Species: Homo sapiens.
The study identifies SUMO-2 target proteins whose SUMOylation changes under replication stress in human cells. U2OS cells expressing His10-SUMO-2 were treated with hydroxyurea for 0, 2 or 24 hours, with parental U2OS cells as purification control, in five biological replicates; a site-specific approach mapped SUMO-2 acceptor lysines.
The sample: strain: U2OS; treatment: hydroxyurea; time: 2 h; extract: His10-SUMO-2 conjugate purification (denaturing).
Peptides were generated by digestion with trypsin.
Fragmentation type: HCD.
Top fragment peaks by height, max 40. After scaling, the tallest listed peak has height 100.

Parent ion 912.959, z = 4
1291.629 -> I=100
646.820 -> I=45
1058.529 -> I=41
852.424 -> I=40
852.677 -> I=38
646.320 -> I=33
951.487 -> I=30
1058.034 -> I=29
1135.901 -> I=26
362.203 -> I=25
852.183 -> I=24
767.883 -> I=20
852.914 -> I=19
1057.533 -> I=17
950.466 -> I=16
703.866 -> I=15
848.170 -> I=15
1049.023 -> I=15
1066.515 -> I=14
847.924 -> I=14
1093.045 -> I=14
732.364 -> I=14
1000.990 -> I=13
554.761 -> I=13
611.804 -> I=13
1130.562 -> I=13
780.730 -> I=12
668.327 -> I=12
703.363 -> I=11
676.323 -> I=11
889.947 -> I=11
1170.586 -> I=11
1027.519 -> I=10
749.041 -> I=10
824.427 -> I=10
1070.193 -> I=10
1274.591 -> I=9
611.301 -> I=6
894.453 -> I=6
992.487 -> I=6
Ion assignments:
y3 +SQK 362.203
y8 894.453
y9 +G 951.487
y10 +D 1066.515
y12 +PQ 1291.629
y12++ 646.320
y18++ 950.466
y19++ +T 1000.990
y20++ +L 1057.533
y21++ +A 1093.045
y32+++ 1135.901
b13++ 732.364
b14++ +A 767.883
b15++ +L 824.427
b30+++ 1058.529
y12-NH3 1274.591
y19-NH3++ 992.487
y20-NH3++ 1049.023
b22-NH3++ 1170.586
y12++ isotope 646.820
y20++ isotope 1058.034
Peptide call: LEPTQGHRTSENLALTGVDHSLPQDGSNAFISQK as its M+1 isotope - 90%
Modified residues: none
Theoretical neutral mass: 3646.7976 Da
Matched intensity: 62%
From protein: Cyclin-T1 (CCNT1, O60563)
Organism: Homo sapiens
Residues whose order the peaks leave open: L1-E2, P3-L13, G17-L22, P23-Q24, S27-F30, S32-K34